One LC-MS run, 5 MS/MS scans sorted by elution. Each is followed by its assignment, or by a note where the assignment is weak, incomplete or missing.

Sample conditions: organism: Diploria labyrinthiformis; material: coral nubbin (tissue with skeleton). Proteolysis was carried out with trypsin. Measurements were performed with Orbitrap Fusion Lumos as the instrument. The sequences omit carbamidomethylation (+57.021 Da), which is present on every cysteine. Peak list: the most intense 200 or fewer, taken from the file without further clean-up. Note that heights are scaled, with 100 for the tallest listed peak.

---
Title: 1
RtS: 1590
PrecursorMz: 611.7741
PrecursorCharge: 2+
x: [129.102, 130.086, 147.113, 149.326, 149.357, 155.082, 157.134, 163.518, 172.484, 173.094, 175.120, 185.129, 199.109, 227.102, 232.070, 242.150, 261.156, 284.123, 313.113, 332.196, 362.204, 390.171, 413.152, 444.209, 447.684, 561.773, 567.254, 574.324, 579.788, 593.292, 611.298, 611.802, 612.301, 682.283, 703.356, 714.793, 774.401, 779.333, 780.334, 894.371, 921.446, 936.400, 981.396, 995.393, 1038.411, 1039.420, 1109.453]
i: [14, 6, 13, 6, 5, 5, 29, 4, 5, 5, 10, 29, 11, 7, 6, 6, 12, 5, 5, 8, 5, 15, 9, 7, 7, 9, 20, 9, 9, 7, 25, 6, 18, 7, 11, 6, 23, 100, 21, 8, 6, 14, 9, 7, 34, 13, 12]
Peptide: LAGSDPDYNN[Deamidated]R
Assignment confidence: likely, 75%
Next best: LAGSDPDYN[Deamidated]NR [unlikely, 20%]
The peaks do not settle the modification site.
Peak annotations, taking the likeliest candidate: a2+ (157.134); y1+ (175.120); b2+ (185.129); b3+ (242.150); y6++ (390.171); b5+ (444.209); y7++ (447.684); y4+ (567.254); y5+ (682.283); y6+ (779.333); y6+ isotope (780.334); y8+ (981.396); y9+ (1038.411); y9+ isotope (1039.420); y10+ (1109.453)

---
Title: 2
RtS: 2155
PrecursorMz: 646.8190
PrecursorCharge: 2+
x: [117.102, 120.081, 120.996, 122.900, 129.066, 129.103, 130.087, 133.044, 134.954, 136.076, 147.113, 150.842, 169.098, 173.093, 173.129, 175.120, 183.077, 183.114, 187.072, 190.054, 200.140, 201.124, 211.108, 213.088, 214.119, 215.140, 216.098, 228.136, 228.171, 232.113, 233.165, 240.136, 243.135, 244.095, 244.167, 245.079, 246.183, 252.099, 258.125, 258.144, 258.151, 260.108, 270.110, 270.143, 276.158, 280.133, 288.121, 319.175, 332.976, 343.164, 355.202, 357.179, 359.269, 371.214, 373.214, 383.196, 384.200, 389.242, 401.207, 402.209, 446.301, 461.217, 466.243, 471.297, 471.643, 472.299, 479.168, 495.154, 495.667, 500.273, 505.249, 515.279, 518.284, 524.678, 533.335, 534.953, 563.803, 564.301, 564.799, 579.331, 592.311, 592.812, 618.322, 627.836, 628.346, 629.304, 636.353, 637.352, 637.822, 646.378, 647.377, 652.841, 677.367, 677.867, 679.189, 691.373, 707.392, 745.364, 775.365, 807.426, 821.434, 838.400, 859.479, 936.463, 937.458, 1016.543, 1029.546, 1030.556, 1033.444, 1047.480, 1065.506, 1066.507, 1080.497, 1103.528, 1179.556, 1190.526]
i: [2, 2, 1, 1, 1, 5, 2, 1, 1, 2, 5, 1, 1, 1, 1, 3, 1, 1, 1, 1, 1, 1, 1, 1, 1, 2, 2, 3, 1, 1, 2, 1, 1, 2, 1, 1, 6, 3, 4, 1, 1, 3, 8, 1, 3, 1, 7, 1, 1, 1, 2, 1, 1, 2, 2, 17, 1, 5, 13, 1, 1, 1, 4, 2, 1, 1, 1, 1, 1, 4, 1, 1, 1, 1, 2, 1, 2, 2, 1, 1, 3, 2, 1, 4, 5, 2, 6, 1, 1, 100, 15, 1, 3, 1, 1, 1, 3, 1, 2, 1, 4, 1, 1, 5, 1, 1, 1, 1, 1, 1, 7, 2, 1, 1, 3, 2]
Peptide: INEDNAGIGYAR
Assignment confidence: confident, 99%
Peak annotations: imm Y (136.076); y1+ (175.120); a2+ (200.140); b2-NH3+ (211.108); b2+ (228.136); b3+ (357.179); y4+ (466.243); y5+ (579.331); y6+ (636.353); y6+ isotope (637.352); p-H2O++ (637.822); y7+ (707.392); y8+ (821.434); y9+ (936.463); y9+ isotope (937.458); b10+ (1047.480); y10+ (1065.506); y10+ isotope (1066.507); y11+ (1179.556)

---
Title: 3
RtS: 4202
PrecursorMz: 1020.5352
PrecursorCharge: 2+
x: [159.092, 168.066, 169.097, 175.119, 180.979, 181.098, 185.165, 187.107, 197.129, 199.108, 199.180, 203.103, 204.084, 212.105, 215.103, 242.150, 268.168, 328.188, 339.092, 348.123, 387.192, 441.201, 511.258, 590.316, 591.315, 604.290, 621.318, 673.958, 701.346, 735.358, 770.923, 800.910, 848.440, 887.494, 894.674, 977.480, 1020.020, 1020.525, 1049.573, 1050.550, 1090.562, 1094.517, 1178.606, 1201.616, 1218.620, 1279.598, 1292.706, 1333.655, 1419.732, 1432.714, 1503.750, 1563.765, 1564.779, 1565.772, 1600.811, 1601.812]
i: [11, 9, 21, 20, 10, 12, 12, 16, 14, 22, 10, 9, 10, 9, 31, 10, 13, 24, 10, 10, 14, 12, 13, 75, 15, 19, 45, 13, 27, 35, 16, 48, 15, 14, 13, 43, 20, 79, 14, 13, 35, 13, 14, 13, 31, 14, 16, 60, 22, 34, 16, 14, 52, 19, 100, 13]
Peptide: AGLPTPAVN[Deamidated]QIELNPYWR
Assignment confidence: confident, 99%
Peak annotations: imm W (159.092); internal PA (169.097); y1+ (175.119); internal PT-H2O (181.098); internal VN[Deamidated]-CO (187.107); internal PT (199.108); internal VN[Deamidated] (215.103); b3+ (242.150); internal GLP (268.168); y4-NH3+ (604.290); y4+ (621.318); y5+ (735.358); y13++ (800.910); y6+ (848.440); y7+ (977.480); p++ (1020.525); y8+ (1090.562); y9-NH3+ (1201.616); y9+ (1218.620); y10+ (1333.655); b14+ (1419.732); y11+ (1432.714); y12+ (1503.750); y13+ (1600.811); y13+ isotope (1601.812)

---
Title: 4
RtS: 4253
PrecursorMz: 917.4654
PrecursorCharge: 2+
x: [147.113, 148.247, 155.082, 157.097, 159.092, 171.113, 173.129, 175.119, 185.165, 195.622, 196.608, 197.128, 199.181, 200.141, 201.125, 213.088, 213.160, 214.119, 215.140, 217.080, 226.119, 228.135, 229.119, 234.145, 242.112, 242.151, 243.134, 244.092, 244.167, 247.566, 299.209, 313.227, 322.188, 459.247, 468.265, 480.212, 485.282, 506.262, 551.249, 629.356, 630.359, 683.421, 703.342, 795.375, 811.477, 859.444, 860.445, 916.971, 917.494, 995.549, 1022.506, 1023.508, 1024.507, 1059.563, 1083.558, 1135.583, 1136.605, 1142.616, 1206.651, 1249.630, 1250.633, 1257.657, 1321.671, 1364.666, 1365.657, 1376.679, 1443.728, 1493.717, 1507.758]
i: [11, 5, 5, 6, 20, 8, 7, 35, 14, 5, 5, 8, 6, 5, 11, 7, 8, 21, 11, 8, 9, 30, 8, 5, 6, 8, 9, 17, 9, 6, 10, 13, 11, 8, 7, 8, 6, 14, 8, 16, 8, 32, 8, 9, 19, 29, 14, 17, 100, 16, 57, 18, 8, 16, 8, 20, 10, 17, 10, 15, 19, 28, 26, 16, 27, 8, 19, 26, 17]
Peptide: IGGIQDN[Deamidated]IYTEGLHFR
Assignment confidence: possible, 60%
Next best: IGGIQ[Deamidated]DNIYTEGLHFR [unlikely, 30%]
The peaks do not settle the modification site.
Peak annotations, taking the likeliest candidate: b2+ (171.113); y1+ (175.119); a3+ (200.141); b3+ (228.135); y2+ (322.188); y3+ (459.247); y5+ (629.356); y5+ isotope (630.359); y7+ (859.444); y7+ isotope (860.445); y8+ (1022.506); y8+ isotope (1023.508); y8+ 2nd isotope (1024.507); y9+ (1135.583); y10+ (1250.633); y11+ (1365.657); y12+ (1493.717)

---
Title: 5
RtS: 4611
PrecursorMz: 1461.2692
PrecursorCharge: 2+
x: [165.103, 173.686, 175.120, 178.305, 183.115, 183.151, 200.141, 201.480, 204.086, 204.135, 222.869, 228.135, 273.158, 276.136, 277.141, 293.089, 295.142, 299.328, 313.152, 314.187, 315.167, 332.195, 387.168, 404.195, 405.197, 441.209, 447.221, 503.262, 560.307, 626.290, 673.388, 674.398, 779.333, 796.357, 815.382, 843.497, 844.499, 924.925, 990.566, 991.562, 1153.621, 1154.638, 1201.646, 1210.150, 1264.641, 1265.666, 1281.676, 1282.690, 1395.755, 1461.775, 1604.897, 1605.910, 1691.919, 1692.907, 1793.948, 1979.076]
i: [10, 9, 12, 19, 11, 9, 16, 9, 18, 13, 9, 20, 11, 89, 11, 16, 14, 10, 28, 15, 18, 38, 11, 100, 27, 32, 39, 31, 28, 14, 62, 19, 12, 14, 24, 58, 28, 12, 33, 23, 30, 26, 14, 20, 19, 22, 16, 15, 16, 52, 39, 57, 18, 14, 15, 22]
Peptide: FQQVPSQQGQ[Deamidated]TSPLLQYFGILLDQGK
Assignment confidence: unlikely, 30%
Next best: FQQVPSQQGQTSPLLQ[Deamidated]YFGILLDQGK [unlikely, 25%]; FQQVPSQQGQTSPLLQYFGILLDQGK as its M+1 isotope [unlikely, 15%]; FQQVPSQQ[Deamidated]GQTSPLLQYFGILLDQGK [unlikely, 5%]
Peak annotations, taking the likeliest candidate: internal QV-CO (200.141); y2+ (204.135); internal QV (228.135); b2+ (276.136); b2+ isotope (277.141); internal PSQ-H2O (295.142); internal PSQ (313.152); y3-NH3+ (315.167); y3+ (332.195); b3-NH3+ (387.168); b3+ (404.195); b3+ isotope (405.197); internal PSQQ (441.209); y4+ (447.221); b4+ (503.262); y5+ (560.307); y6+ (673.388); y8+ (843.497); y8+ isotope (844.499); y9+ (990.566); y9+ isotope (991.562); y10+ (1153.621); y22++ (1210.150); y11+ (1281.676); y11+ isotope (1282.690); y14+ (1604.897); y14+ isotope (1605.910); y18+ (1979.076)